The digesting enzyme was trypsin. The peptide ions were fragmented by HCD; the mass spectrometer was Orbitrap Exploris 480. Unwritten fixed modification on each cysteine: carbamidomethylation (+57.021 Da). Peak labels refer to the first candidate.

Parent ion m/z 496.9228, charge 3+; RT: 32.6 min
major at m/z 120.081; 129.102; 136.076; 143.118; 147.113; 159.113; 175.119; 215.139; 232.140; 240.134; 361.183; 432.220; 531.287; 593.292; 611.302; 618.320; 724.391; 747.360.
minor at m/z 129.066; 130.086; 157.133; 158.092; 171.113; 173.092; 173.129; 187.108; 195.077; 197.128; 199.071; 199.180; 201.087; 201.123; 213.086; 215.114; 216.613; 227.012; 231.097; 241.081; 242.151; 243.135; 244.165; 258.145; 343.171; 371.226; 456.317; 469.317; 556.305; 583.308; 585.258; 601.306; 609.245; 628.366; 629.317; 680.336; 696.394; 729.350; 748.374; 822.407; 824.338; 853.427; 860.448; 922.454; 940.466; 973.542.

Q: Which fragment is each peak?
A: y1+ at 175.119, y2+ at 232.140, y3+ at 361.183, y4+ at 432.220, y4++ at 216.613, y5+ at 531.287, y6+ at 618.320, y7+ at 747.360, y8+ at 860.448, b5+ at 629.317, y1-NH3+ at 158.092, y2-NH3+ at 215.114, y3-H2O+ at 343.171, y7-H2O+ at 729.350, b2-H2O+ at 241.081, b5-H2O+ at 611.302, b6-H2O+ at 724.391, b7-H2O+ at 853.427, b8-H2O+ at 940.466, a2+ at 231.097, VA-CO internal at 143.118, SV-CO internal at 159.113, VA internal at 171.113, AE-CO internal at 173.092, SV internal at 187.108, AE internal at 201.087, LE-CO internal at 215.139, EK-H2O internal at 240.134, LE internal at 243.135, EK internal at 258.145, EKI internal at 371.226

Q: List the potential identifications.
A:
- EEEKILESVAEGR (almost certain)